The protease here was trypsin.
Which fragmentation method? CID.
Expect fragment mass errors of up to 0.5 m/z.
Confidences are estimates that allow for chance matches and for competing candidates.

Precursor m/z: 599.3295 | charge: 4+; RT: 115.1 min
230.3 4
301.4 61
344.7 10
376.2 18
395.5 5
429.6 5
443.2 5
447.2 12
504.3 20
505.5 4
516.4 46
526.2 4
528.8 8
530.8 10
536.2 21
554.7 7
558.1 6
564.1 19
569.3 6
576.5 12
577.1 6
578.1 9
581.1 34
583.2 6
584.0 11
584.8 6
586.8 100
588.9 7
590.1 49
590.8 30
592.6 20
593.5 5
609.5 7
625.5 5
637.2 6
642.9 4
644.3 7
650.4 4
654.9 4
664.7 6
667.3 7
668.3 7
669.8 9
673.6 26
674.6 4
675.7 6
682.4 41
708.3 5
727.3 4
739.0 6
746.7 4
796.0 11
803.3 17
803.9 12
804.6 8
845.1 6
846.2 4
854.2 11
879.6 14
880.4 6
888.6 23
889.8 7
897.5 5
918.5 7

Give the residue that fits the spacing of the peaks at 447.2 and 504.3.
The separation is 57.1, consistent with glycine (G) at residue mass 57.0.

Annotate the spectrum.
y(1) +K[TMT6plex] = 376.2; y(2) +A = 447.2; y(3) +G = 504.3; y(4) 2+ +P = 301.4; y(5) 2+ +S = 344.7; y(9) 2+ = 528.8; y(11) 2+ +M[Oxidation]C[Carbamidomethyl] = 682.4; y(12) 2+ +I = 739.0; y(13) 2+ +N = 796.0; b(7) = 918.5; b(8) 2+ +I = 516.4; b(9) 2+ +M[Oxidation] = 590.1; b(10) 2+ +C[Carbamidomethyl] = 669.8; b(13) 2+ +PGL = 803.3; b(14) 2+ +T = 854.2; b(9)-H2O 2+ = 581.1; b(15)-H2O 2+ = 888.6; y(3) 13C = 505.5

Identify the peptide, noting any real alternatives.
[TMT6plex]-FVLSGANIM[Oxidation]C[Carbamidomethyl]PGLTSPGAK[TMT6plex] (prob. 99%)

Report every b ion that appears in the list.
b7, b8, b9, b10, b13 and b14.

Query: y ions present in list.
y1, y2, y3, y4, y5, y9, y11, y12 and y13.

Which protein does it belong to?
Malignant T-cell-amplified sequence 1 (MCTS1, Q9ULC4, Homo sapiens), residues 104 to 122; it is shared, with other genes numbering 3.

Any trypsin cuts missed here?
None were missed.